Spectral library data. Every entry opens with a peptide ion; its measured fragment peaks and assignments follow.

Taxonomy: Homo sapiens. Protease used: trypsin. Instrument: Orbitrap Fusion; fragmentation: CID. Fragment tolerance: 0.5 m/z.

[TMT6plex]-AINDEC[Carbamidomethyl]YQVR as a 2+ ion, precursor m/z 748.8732
1) 230.19 | 987
2) 273.27 | 743 (a1+)
3) 301.28 | 1473 (b1+)
4) 348.15 | 438
5) 386.37 | 608 (a2+)
6) 414.35 | 1132 (b2+)
7) 528.27 | 915 (b3+)
8) 546.33 | 360
9) 565.26 | 387 (y4+)
10) 571.25 | 367
11) 595.48 | 372
12) 643.58 | 9999 (b4+)
13) 661.93 | 682
14) 681.94 | 494
15) 682.93 | 375
16) 691.40 | 972
17) 695.14 | 548
18) 698.75 | 384
19) 700.26 | 509
20) 703.42 | 1319
21) 706.36 | 428
22) 708.38 | 929
23) 712.46 | 744
24) 713.36 | 1372
25) 716.79 | 4938
26) 718.21 | 580
27) 722.06 | 744
28) 725.23 | 2337 (y5+)
29) 726.22 | 452 (y5+ 13C)
30) 727.56 | 2602
31) 730.59 | 1067
32) 731.34 | 1087
33) 732.32 | 1009
34) 733.49 | 694
35) 734.52 | 791
36) 736.35 | 448
37) 737.05 | 477
38) 738.06 | 544
39) 740.07 | 5790 (p-H2O++)
40) 772.35 | 2345 (b5+)
41) 836.06 | 506
42) 837.01 | 561
43) 841.16 | 985
44) 854.33 | 9521 (y6+)
45) 932.33 | 2070 (b6+)
46) 969.13 | 757 (y7+)
47) 1066.07 | 538
48) 1067.41 | 438 (a7+)
49) 1083.26 | 2492 (y8+)
50) 1084.39 | 394 (y8+ 13C)
51) 1095.19 | 1076 (b7+)
52) 1149.23 | 853
53) 1196.25 | 2510 (y9+)
54) 1197.51 | 781
55) 1223.25 | 1418 (b8+)
56) 1224.18 | 668 (b8+ 13C)
57) 1267.40 | 1013
58) 1322.40 | 1306 (b9+)
59) 1323.39 | 401 (b9+ 13C)
60) 1338.42 | 3171
61) 1339.42 | 2261
62) 1340.42 | 1261
63) 1341.51 | 1147
64) 1342.46 | 601
Match confidence: 0.99

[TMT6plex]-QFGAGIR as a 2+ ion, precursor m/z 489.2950
1) 175.26 | 431 (y1+)
2) 230.18 | 1117
3) 248.20 | 544
4) 262.12 | 540
5) 273.20 | 716
6) 301.82 | 802
7) 315.28 | 746
8) 345.25 | 9999 (y3+)
9) 346.18 | 779
10) 348.22 | 329
11) 358.09 | 310 (b1+)
12) 358.71 | 452
13) 368.24 | 354
14) 376.25 | 1343
15) 385.96 | 313
16) 389.67 | 373
17) 391.20 | 1233
18) 392.32 | 294
19) 394.46 | 1083
20) 415.03 | 438
21) 416.36 | 645 (y4+)
22) 432.29 | 448
23) 433.30 | 756
24) 435.96 | 313
25) 445.18 | 414
26) 447.37 | 601
27) 453.69 | 294
28) 457.37 | 870
29) 458.85 | 313
30) 459.65 | 316
31) 461.29 | 463
32) 462.20 | 632
33) 463.11 | 1088
34) 468.11 | 3210
35) 471.79 | 1299
36) 473.36 | 4792 (y5+)
37) 474.39 | 1189 (y5+ 13C)
38) 475.28 | 288
39) 476.12 | 383
40) 477.44 | 469 (a2+)
41) 478.95 | 268
42) 480.80 | 7978
43) 483.54 | 848
44) 505.22 | 1393 (b2+)
45) 506.24 | 366 (b2+ 13C)
46) 531.24 | 406
47) 562.01 | 769
48) 563.36 | 629
49) 587.37 | 1730
50) 588.45 | 273
51) 602.37 | 650
52) 620.27 | 646 (y6+)
53) 633.42 | 8798 (b4+)
54) 634.43 | 1357 (b4+ 13C)
55) 690.34 | 1173 (b5+)
56) 691.35 | 321 (b5+ 13C)
57) 702.36 | 371
58) 748.36 | 642
59) 803.33 | 738 (b6+)
60) 819.28 | 762
61) 820.33 | 1499
62) 821.37 | 663
63) 822.26 | 552
64) 823.27 | 980
Match confidence: 0.90

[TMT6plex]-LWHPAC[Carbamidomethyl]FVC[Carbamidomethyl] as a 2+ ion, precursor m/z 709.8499
1) 278.19 | 333 (y2+)
2) 329.19 | 336
3) 333.84 | 253
4) 343.21 | 197 (b1+)
5) 376.36 | 249
6) 403.78 | 221
7) 407.20 | 658 (y3-H2O+)
8) 417.87 | 1160 (b5++)
9) 425.18 | 170 (y3+)
10) 452.40 | 584
11) 474.70 | 193
12) 476.32 | 560
13) 483.87 | 506
14) 497.84 | 3061 (b6++)
15) 511.88 | 280
16) 525.90 | 2092
17) 529.36 | 646 (b2+)
18) 547.29 | 267
19) 557.49 | 2651
20) 570.66 | 278
21) 571.43 | 7958 (b7++)
22) 575.26 | 1006
23) 585.28 | 573 (y4+)
24) 607.00 | 4863
25) 620.92 | 9999 (b8++)
26) 622.42 | 299
27) 638.35 | 641 (a3+)
28) 639.46 | 170
29) 655.15 | 393
30) 656.08 | 242
31) 657.13 | 972
32) 664.36 | 313
33) 666.34 | 5537 (b3+)
34) 667.43 | 940 (b3+ 13C)
35) 674.69 | 590
36) 677.75 | 374
37) 679.71 | 221
38) 680.93 | 195
39) 683.45 | 1241
40) 686.57 | 567
41) 688.16 | 338
42) 689.11 | 731
43) 690.55 | 173
44) 692.06 | 528
45) 693.74 | 514
46) 695.46 | 1521
47) 698.07 | 817
48) 700.74 | 722
49) 753.21 | 3010 (y6+)
50) 754.48 | 510
51) 763.26 | 241 (b4+)
52) 834.45 | 1798 (b5+)
53) 847.95 | 297
54) 890.02 | 267
55) 903.35 | 245
56) 976.72 | 164
57) 984.33 | 241
58) 985.42 | 171
59) 994.43 | 487 (b6+)
60) 1086.76 | 165
61) 1141.20 | 550
62) 1142.18 | 186
63) 1240.40 | 447
64) 1241.44 | 187
Match confidence: 0.99